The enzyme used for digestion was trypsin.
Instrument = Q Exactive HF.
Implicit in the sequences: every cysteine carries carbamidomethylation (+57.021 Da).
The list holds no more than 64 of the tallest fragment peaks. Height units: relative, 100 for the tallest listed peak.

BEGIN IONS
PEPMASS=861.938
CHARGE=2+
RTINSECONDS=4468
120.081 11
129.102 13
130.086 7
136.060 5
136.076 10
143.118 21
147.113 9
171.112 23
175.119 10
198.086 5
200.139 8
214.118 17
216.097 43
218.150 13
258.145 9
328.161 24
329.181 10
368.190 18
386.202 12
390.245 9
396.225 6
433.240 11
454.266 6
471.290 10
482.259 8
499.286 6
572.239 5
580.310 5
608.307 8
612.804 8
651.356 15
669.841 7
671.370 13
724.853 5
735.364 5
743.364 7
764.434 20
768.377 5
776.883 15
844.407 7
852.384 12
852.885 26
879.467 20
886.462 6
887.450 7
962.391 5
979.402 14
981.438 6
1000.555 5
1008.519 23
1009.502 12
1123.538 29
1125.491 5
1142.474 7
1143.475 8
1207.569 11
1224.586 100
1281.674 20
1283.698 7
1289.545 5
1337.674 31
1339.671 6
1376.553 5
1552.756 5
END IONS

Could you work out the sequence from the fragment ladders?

In neutral form, the 2+ precursor at m/z 861.938 has a mass of 1721.861 Da.

y series, reading in from the C-terminus, initial value water plus a proton (19.018):
y1 175.119: +156.101 = R
y3 390.245: +215.126 = a mass that would fit K + S
y5 651.356: +261.111 = a mass that would fit F + N
y6 764.434: +113.078 = L/I
y7 879.467: +115.033 = D
y8 1008.519: +129.052 = E
y9 1123.538: +115.019 = D
y10 1224.586: +101.048 = T
y11 1337.674: +113.088 = L/I
y13 1552.756: +215.082 = a mass that would fit N + T, or Q + S
MH+ minus the last y ion: 170.11 = a mass that would fit A + V, or G + L/I

b ions read from the N-terminal end; the starting point is a proton (1.007):
b2 171.112: +170.105 = a mass that would fit A + V, or G + L/I
b3 258.145: +87.033 = S
b4 386.202: +128.057 = Q
b5 499.286: +113.084 = L/I
b 844.407: +345.121 = a stretch of undetermined residues

Partial sequence: [gap 170.105]SQLTDEDL[gap 261.111][gap 215.126]R. I and L are not distinguished.

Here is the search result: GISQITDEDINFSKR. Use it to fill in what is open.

The gap of 170.105 is GI, calculated 170.106.
The gap of 261.111 is NF, calculated 261.111.
The gap of 215.126 is SK, calculated 215.127.
The peptide's calculated mass is 1721.858 Da.

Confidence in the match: 99%
Explained peaks: imm. F 120.081; a2 143.118; b2 171.112; y1 175.119; int SQ-H2O 198.086; int SQ 216.097; b3 258.145; int ISQ 329.181; b4-H2O 368.190; b4 386.202; y3 390.245; a5 471.290; b5-NH3 482.259; b5 499.286; y5 651.356; y12-NH3^2+ 724.853; y6 764.434; y13-NH3^2+ 768.377; y13^2+ 776.883; b8 844.407; y7 879.467; y8 1008.519; y9 1123.538; y10-NH3 1207.569; y10 1224.586; y11 1337.674; y13 1552.756
Likely co-fragmented peptide: QRSESFEDYFSQAK (2+, m/z 861.39): y1 147.113; y2 218.150; y4 433.240; y5 580.310; b9 1142.474; b10 1289.545